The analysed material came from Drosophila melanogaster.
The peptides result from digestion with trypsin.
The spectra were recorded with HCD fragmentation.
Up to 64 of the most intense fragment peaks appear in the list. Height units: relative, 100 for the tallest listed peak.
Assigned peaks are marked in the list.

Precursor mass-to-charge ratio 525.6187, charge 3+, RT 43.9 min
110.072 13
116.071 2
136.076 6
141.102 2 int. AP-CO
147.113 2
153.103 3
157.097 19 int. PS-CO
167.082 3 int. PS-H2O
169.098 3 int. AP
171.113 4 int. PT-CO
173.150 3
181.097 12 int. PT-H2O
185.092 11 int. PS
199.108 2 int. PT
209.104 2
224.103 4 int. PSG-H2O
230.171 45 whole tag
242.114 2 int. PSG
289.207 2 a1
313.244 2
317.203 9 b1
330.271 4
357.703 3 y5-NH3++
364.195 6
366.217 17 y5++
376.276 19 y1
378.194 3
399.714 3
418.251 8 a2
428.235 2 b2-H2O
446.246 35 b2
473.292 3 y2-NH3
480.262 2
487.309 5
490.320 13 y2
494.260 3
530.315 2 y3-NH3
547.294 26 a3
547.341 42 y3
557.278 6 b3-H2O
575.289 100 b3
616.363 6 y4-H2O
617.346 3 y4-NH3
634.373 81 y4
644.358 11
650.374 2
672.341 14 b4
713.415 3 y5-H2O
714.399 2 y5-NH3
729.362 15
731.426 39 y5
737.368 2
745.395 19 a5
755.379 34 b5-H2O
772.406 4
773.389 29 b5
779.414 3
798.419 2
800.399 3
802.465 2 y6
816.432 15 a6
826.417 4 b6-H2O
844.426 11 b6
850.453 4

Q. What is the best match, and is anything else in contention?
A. [+229.1629]-SEEPTAPSGNK[+229.1629], almost certain

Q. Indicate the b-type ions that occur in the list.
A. b1, b2, b3, b4, b5 and b6.

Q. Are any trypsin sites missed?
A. No site was missed.

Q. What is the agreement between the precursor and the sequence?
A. The m/z calculates to 525.6191, so the error is -0.7 ppm.

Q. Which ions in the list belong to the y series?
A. y1, y2, y3, y4, y5 and y6.